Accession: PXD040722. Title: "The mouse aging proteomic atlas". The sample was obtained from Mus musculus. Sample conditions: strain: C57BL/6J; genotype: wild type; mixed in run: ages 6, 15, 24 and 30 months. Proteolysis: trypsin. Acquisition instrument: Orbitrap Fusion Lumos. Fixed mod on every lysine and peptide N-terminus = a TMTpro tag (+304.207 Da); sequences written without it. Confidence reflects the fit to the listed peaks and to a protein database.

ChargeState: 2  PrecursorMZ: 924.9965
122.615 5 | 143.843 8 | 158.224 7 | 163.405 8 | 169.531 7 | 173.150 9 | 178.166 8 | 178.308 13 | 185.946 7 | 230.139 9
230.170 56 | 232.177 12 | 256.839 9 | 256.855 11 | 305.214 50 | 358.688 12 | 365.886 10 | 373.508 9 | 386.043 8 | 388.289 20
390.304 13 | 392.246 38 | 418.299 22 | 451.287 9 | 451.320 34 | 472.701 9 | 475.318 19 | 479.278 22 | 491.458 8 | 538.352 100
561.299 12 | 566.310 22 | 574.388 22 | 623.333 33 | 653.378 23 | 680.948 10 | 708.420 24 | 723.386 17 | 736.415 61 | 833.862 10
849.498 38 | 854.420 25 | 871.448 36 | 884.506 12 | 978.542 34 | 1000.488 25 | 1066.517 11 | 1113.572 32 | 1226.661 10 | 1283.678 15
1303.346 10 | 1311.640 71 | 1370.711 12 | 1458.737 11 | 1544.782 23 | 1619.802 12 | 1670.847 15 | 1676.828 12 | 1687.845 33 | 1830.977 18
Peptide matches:
1. SSSGLLEW[+31.9898]DSK, fairly high
Modifications: dioxidation on W8
Calculated mass: 1847.9762 Da
Share of listed intensity explained: 58%
Bond coverage: 10 of 10
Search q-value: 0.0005
Protein: Heterogeneous nuclear ribonucleoprotein L (Hnrnpl, Q8R081)
Protein positions: 539-549
Taxon: Mus musculus
Observed mass: 1847.978 Da
Stretches of unproven order: none
Peak labels:
  305.214 cleaved tag
  392.246 b1+
  451.287 a2+
  451.320 y1+
  479.278 b2+
  538.352 y2+
  566.310 b3+
  623.333 b4+
  653.378 y3+
  708.420 a5+
  736.415 b5+
  849.498 b6+
  854.420 y4-NH3+
  871.448 y4+
  978.542 b7+
  1000.488 y5+
  1113.572 y6+
  1226.661 y7+
  1283.678 y8+
  1311.640 b9+
  1370.711 y9+